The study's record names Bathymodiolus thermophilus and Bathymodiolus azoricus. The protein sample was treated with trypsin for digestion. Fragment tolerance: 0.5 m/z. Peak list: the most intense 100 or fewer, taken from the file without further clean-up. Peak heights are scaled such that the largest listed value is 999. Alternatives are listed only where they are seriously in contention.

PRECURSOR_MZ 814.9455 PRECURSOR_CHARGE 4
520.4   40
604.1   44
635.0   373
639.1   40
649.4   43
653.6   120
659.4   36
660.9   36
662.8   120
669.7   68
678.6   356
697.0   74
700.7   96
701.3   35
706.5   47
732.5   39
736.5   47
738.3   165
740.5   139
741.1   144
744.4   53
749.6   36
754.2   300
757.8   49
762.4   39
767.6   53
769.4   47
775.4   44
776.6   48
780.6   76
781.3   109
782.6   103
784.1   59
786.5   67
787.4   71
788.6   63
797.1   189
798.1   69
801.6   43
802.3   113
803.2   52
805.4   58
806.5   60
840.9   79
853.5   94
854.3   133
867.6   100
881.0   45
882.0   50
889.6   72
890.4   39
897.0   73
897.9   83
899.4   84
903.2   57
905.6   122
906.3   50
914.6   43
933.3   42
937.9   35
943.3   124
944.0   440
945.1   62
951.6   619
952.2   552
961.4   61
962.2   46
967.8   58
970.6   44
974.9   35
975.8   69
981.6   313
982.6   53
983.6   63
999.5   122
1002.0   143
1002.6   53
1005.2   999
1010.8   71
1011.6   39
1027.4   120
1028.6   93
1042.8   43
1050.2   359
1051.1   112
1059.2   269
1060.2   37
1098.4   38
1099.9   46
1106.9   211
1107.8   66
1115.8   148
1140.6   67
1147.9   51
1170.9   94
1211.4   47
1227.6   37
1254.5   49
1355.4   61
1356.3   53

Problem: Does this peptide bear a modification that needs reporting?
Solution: None.

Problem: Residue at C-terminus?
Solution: The residue is lysine (K).

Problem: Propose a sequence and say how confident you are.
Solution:
  LLALNNFLQINTPVLLSSVNQHPESYGFK, probability 0.90

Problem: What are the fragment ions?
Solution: y11++ 653.6, y13++ +SS 740.5, y14++ +L 797.1, y15++ +L 853.5, y17++ +PV 951.6, y17+++ 635.0, y18++ +T 1002.0, y19++ +N 1059.2, y20++ +I 1115.8, b7 786.5, b8 +L 899.4, b10 +QI 1140.6, b12++ +NT 678.6, y19-H2O++ 1050.2

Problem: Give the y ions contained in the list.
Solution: y11, y13, y14, y15, y17, y18, y19 and y20.

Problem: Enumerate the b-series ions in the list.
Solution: b7, b8, b10 and b12.

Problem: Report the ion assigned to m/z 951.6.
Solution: The ion at m/z 951.6 is y17++, corresponding to the last 17 residues (PVLLSSVNQHPESYGFK), charge 2+.